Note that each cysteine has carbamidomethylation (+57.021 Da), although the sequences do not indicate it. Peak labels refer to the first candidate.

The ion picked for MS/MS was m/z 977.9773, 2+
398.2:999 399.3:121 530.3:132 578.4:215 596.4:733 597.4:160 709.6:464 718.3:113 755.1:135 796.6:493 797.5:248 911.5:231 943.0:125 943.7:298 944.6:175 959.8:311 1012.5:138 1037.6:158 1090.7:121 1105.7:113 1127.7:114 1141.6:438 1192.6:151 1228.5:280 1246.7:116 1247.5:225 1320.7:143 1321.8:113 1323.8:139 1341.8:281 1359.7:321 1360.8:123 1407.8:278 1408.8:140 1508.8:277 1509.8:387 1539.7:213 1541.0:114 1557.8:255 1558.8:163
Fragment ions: 398.2 (y(4)+), 596.4 (y(6)+ +PT), 709.6 (y(7)+ +L), 796.6 (y(8)+ +S), 943.7 (y(9)+ +F), 1090.7 (y(10)+ +F), 1320.7 (y(12)+ +DD), 1407.8 (y(13)+ +S), 1508.8 (y(14)+ +T), 755.1 (y(14)++), 1012.5 (b(9)+), 1246.7 (b(11)+ +FS), 1359.7 (b(12)+ +L), 1557.8 (b(14)+ +PT), 578.4 (y(6)-H2O+), 530.3 (b(5)-H2O+), 1141.6 (b(10)-H2O+), 1228.5 (b(11)-H2O+), 1539.7 (b(14)-H2O+), 399.3 (y(4)+ isotope), 597.4 (y(6)+ isotope), 797.5 (y(8)+ isotope), 944.6 (y(9)+ isotope), 1321.8 (y(12)+ isotope), 1360.8 (b(12)+ isotope), 1408.8 (y(13)+ isotope), 1558.8 (b(14)+ isotope)
First choice: EFGITSDDFFSLPTPPGK (secure)
Chemical formula: C91H131N19O29
Explained intensity: 75%
Backbone bonds with an ion: 9 of 17
Protein's organism: Acanthamoeba castellanii
Residues whose order the peaks leave open: E1-I4, P13-T14, P15-K18

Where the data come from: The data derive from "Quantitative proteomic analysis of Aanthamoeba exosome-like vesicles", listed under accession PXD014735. Origin (species): Acanthamoeba castellanii. Sample details: strain: ATCC 30010; material: extracellular vesicles from culture supernatant; medium: PYG medium (proteose peptone yeast extract glucose); extract: exosome-like vesicle protein, trypsin digest, desalted. The protease used was trypsin. Instrument = LTQ Orbitrap; fragmentation = CID. Fragments were measured at unit resolution, so match them within 0.5 m/z.